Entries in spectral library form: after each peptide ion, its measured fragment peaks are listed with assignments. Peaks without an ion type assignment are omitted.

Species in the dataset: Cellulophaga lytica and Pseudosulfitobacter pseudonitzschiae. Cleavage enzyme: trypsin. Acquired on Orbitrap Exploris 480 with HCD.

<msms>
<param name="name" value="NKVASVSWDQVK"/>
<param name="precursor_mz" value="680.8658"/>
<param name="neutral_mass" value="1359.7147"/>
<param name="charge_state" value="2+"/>
<masses>129.102 147.113 226.118 243.145 324.203 325.186 342.214 374.240 413.251 489.268 623.846 675.345 762.378 861.447 948.478 1019.515 1118.584</masses>
<heights>372 68 306 397 125 91 418 69 106 80 69 83 273 116 354 1000 634</heights>
<ion>"y1-H2O" "y1" "b2-NH3" "b2" "b3-H2O" "b3-NH3" "b3" "y3" "b4" "y4" "y11(2+)" "y5" "y6" "y7" "y8" "y9" "y10"</ion>
</msms>
Confidence: 99%